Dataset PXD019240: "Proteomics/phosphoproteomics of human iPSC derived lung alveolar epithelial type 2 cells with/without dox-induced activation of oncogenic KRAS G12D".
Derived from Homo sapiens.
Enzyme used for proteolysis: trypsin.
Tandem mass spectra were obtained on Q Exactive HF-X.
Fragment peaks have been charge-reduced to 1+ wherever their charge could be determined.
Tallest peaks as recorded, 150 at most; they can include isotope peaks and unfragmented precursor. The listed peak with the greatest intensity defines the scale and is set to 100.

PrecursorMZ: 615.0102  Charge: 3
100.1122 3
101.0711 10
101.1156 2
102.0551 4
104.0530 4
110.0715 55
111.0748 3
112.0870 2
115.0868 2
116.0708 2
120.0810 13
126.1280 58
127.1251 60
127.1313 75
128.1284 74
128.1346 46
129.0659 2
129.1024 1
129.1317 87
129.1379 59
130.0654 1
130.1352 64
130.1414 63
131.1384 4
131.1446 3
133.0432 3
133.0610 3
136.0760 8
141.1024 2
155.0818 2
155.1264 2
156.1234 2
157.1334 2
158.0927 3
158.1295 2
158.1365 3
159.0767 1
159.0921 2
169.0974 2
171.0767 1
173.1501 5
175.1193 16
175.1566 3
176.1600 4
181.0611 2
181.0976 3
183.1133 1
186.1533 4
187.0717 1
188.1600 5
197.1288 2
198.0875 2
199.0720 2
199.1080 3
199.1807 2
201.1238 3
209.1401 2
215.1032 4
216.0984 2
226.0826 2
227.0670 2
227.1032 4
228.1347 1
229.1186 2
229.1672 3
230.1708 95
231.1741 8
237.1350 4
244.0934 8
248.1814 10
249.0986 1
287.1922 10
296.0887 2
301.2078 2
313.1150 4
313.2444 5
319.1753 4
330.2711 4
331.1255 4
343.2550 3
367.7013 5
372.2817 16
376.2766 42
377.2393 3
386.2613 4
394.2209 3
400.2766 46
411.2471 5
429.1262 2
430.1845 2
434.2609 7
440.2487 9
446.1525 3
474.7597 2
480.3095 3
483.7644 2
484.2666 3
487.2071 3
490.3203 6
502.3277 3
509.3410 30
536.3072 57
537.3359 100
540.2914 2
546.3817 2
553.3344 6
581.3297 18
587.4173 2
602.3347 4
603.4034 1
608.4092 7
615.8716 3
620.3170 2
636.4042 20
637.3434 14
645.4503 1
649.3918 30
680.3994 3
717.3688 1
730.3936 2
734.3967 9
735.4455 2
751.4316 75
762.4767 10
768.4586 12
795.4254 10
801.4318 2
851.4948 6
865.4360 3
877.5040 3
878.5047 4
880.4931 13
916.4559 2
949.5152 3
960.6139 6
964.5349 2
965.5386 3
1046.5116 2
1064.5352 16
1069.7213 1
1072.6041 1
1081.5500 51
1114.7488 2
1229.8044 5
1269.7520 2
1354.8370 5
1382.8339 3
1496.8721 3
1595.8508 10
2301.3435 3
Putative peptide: [+229.1629]-GIHVDQSDLLC[+57.0215]K[+229.1629], confident, 99%
Modifications: a TMT 6/10/11-plex tag on the N-terminus, carbamidomethylation on C11 and a TMT 6/10/11-plex tag on K12 | Molecular formula: C74[13C]8H137N19[15N]2O24S | Mass error: +0.7 ppm | Explained intensity: 77% | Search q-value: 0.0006 | From protein: Rab5 GDP/GTP exchange factor (RABGEF1, Q9UJ41) | Measured neutral mass: 1842.009 Da | Residues the ladder does not order: none
Marked peaks: 376.2766 = y1, 536.3072 = y2, 649.3918 = y3, 762.4767 = y4, 877.5040 = y5, 964.5349 = y6, 287.1922 = b1, 400.2766 = b2, 537.3359 = b3, 636.4042 = b4, 751.4316 = b5, 440.2487 = b6 2+, 483.7644 = b7 2+, 1081.5500 = b8, 474.7597 = b7-H2O 2+, 372.2817 = a2, 509.3410 = a3, 608.4092 = a4, 198.0875 = int(QS-H2O), 201.1238 = int(DL-CO), 209.1401 = int(HV-CO), 215.1032 = int(VD), 216.0984 = int(QS), 229.1186 = int(DL), 237.1350 = int(HV), 244.0934 = int(DQ), 313.1150 = int(DQS-H2O), 331.1255 = int(DQS), 446.1525 = int(DQSD), 101.0711 = imm(Q), 110.0715 = imm(H), 133.0432 = imm(C(cam)), 230.1708 = intact tag, 126.1280 = reporter ion, 127.1251 = reporter ion, 127.1313 = reporter ion, 128.1284 = reporter ion, 128.1346 = reporter ion, 129.1317 = reporter ion, 129.1379 = reporter ion, 130.1352 = reporter ion, 130.1414 = reporter ion, 131.1384 = reporter ion, 131.1446 = reporter ion, 111.0748 = imm(H) isotope, 231.1741 = intact tag isotope